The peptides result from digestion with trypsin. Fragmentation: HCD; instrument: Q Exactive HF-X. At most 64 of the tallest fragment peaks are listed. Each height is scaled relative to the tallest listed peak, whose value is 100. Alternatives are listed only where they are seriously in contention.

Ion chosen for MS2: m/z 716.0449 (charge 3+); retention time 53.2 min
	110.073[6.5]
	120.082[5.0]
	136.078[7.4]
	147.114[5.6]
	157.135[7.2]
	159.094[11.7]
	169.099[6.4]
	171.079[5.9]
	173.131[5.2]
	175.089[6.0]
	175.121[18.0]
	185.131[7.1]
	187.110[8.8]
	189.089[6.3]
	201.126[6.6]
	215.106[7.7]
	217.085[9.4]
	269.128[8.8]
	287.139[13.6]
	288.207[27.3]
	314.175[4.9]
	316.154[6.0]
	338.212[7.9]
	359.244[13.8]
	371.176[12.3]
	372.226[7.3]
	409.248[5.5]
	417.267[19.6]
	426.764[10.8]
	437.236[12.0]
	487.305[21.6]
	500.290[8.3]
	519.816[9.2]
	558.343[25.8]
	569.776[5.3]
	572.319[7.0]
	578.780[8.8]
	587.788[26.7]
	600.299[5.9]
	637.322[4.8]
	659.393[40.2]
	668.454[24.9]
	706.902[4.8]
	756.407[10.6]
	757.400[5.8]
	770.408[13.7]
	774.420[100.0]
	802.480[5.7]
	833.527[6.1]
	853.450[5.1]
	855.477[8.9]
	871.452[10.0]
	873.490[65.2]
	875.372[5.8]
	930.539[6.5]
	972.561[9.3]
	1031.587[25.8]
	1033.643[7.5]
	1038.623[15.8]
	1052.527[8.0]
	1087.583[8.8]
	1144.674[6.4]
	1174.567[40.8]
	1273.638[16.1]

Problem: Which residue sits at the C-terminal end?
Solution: Arginine, symbol R.

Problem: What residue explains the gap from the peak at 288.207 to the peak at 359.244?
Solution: The gap comes to 71.037. The residue that fits is alanine (A), residue mass 71.037.

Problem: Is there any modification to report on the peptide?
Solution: The answer is no.

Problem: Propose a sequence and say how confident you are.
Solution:
* WIHYGLTSTDVVDTAQALR (confidence 0.99)

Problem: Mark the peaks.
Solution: 110.073 [Imm-H]; 136.078 [Imm-Y]; 157.135 [internal-AL-CO]; 159.094 [Imm-W]; 171.079 [internal-TS-H2O]; 175.121 [y1]; 185.131 [internal-AL]; 187.110 [internal-DV-CO]; 189.089 [internal-TS]; 215.106 [internal-DV]; 217.085 [internal-TD]; 288.207 [y2]; 314.175 [internal-DVV]; 316.154 [internal-TDV]; 359.244 [y3]; 437.236 [b3]; 487.305 [y4]; 558.343 [y5]; 578.780 [b10-H2O 2+]; 587.788 [b10 2+]; 600.299 [b4]; 637.322 [b11 2+]; 659.393 [y6]; 756.407 [y7-H2O]; 757.400 [y7-NH3]; 770.408 [b6]; 774.420 [y7]; 853.450 [b7-H2O]; 855.477 [y8-H2O]; 871.452 [b7]; 873.490 [y8]; 972.561 [y9]; 1087.583 [y10]; 1174.567 [b10]; 1273.638 [b11]
Probable co-eluting peptide: AGSAITQDLSGGLLK/2 at m/z 715.91, with 147.114 [y1]; 287.139 [b4]; 802.480 [y8]; 930.539 [y9]; 1031.587 [y10]; 1144.674 [y11]